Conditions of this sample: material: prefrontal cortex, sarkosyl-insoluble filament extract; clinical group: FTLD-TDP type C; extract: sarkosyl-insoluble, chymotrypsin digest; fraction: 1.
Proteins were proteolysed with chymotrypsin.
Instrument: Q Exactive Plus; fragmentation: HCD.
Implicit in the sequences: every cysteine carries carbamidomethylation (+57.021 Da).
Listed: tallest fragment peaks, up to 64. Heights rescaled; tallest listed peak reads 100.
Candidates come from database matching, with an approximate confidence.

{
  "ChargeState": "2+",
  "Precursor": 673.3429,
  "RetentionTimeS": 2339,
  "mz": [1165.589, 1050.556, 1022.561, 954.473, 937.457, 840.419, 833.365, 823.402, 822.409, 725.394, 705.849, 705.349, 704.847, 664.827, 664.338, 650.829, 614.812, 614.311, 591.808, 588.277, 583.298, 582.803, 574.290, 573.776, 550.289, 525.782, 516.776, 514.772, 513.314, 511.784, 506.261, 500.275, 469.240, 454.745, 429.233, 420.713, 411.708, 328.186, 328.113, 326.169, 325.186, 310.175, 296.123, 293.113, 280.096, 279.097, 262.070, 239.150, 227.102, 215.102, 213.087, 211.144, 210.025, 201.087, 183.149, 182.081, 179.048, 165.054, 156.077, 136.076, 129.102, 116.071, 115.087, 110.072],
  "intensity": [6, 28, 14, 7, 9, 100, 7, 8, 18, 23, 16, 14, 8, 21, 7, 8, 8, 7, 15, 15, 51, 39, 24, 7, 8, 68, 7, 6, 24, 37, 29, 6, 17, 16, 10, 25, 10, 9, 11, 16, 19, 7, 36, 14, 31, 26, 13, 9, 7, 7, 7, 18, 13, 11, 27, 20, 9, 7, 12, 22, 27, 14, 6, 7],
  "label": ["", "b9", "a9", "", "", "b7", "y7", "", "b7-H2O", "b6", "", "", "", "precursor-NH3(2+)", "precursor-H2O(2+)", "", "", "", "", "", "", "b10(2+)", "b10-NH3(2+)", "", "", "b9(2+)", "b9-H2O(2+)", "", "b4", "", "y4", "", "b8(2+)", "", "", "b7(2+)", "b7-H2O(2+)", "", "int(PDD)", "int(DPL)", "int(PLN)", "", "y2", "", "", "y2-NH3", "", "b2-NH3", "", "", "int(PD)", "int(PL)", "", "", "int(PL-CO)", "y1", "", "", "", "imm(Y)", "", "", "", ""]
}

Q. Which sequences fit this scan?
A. VREKPDDPLNY
Certainty: 99%

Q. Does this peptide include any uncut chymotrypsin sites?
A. Count: 1. Location: after L9.

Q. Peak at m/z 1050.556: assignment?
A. The ion b9 gives the peak at m/z 1050.556; it corresponds to the first 9 residues (VREKPDDPL), charge 1+.